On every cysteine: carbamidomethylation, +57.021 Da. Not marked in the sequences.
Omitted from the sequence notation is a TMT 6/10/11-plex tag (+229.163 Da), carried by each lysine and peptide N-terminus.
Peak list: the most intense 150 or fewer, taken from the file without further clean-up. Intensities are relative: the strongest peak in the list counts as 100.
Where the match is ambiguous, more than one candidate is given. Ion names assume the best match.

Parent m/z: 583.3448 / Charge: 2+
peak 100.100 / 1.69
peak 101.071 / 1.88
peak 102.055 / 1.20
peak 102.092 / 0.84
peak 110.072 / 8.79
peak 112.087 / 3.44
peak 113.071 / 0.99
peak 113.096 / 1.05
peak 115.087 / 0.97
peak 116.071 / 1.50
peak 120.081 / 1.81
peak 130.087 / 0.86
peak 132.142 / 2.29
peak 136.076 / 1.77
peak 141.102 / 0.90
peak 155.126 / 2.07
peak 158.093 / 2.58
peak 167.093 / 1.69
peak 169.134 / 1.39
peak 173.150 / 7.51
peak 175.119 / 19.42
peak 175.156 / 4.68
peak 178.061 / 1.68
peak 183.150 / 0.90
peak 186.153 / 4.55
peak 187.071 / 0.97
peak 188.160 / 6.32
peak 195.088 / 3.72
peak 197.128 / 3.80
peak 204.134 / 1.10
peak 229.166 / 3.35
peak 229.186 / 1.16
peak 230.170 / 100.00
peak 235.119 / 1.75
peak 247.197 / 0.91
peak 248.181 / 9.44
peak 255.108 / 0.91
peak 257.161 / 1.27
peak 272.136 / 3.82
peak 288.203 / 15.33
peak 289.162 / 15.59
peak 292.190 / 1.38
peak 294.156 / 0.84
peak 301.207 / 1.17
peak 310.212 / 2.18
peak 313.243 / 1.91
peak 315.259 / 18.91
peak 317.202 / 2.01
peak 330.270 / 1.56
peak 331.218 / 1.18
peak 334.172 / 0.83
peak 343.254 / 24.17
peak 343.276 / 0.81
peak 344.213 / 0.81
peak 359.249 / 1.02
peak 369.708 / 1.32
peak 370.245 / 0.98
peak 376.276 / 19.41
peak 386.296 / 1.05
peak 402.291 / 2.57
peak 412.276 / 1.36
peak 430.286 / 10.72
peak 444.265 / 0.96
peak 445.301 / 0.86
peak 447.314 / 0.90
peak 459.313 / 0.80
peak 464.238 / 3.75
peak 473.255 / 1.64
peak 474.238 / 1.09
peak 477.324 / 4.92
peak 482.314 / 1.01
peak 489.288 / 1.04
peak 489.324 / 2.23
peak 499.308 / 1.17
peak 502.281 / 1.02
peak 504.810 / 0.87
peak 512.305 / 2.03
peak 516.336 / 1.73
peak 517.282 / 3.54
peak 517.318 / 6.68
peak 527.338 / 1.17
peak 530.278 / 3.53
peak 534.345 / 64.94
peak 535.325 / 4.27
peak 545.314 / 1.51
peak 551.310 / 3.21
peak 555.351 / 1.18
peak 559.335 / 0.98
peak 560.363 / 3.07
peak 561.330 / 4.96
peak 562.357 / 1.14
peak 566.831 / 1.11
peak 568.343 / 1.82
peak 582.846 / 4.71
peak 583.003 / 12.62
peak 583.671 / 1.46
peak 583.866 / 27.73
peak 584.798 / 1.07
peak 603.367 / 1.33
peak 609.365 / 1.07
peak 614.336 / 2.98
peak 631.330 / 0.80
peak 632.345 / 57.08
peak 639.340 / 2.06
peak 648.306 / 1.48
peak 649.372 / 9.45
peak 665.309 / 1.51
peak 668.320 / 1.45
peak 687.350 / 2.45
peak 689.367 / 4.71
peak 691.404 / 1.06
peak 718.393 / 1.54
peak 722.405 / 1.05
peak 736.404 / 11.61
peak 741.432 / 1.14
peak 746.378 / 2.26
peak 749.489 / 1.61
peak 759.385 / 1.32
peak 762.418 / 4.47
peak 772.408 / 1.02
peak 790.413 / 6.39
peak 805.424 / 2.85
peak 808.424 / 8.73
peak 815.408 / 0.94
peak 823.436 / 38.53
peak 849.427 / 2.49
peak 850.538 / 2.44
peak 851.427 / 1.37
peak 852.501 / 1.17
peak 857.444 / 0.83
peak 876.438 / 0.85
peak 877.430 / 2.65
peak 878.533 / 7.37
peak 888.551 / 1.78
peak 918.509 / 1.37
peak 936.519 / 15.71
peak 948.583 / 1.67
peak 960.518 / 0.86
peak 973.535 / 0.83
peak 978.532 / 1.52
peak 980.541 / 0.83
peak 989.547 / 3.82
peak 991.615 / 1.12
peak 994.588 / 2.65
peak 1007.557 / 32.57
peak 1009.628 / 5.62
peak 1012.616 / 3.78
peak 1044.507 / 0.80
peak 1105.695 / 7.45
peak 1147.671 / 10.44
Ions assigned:
whole tag: 230.170
a1: 315.259
b1: 343.254
y1-NH3: 359.249
y1: 376.276
a2: 402.291
b2-H2O: 412.276
b2: 430.286
y2-H2O: 459.313
y2: 477.324
a3: 489.324
b3-H2O: 499.308
y3-H2O: 516.336
b3: 517.318
y3: 534.345
b4-H2O: 614.336
b4: 632.345
y4: 649.372
b5: 689.367
y5-H2O: 718.393
y5: 736.404
a6: 762.418
b6-H2O: 772.408
b6: 790.413
y6-H2O: 805.424
y6: 823.436
First choice: LSSDGTK
Confidence: secure, 99%
Also possible: n/a
Molecular formula: C44[13C]8H90N10[15N]2O17 | Calculated mass: 1164.6756 Da | Cleavages seen: 6 of 6 | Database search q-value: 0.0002 | From protein: Diacetyl reductase [(S)-acetoin forming] (butA, P66775) | Location: 48-54

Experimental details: organism=Staphylococcus aureus. The sample: tmt mix: ticagrelor doses and temperatures (2D thermal proteome profiling). enzyme=trypsin. Recorded on Q Exactive.